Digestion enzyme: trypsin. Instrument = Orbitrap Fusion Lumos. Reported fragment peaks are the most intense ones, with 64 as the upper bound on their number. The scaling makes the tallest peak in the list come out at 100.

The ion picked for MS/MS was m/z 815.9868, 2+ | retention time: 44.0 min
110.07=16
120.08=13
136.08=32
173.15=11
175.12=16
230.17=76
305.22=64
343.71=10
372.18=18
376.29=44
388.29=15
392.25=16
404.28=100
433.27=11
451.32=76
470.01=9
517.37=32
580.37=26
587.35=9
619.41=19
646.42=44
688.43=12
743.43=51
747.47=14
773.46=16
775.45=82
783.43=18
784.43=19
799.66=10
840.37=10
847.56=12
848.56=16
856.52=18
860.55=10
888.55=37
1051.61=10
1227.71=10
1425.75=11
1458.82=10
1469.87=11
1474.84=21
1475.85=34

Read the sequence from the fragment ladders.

A neutral mass of 1629.959 Da follows from the precursor at m/z 815.9868 with charge 2+.

y ladder, read from the C-terminal end, beginning with water plus a proton (19.018):
y1 451.32: +432.30 = K(+304.21)
y2 580.37: +129.05 = E
y3 743.43: +163.06 = Y
y4 856.52: +113.09 = L/I
y? 1227.71: +371.19 = an unread stretch
Final y -> MH+: 403.26 = V with the terminal +304.21

Beginning at a proton (1.007), read the b ions from the N-terminus:
b1 404.28: +403.27 = V with the terminal +304.21
b2 517.37: +113.09 = L/I
b3 646.42: +129.05 = E
b4 775.45: +129.03 = E
b5 888.55: +113.10 = L/I
b6 1051.61: +163.06 = Y
(MH+ - H2O) less the final b ion: 561.35 = tentatively E + K(+304.21), order unknown

Peptide match (tmtpro)-VIEEIYEK(tmtpro); calc. mass 1629.947 Da. These steps cannot tell L from I.

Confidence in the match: secure
Fragment assignments:
* 136.08 = imm Y
* 305.22 = cleaved tag
* 372.18 = internal IEE
* 376.29 = a(1)
* 404.28 = b(1)
* 451.32 = y(1)
* 517.37 = b(2)
* 580.37 = y(2)
* 646.42 = b(3)
* 743.43 = y(3)
* 775.45 = b(4)
* 856.52 = y(4)
* 860.55 = a(5)
* 888.55 = b(5)
* 1051.61 = b(6)
* 1227.71 = y(7)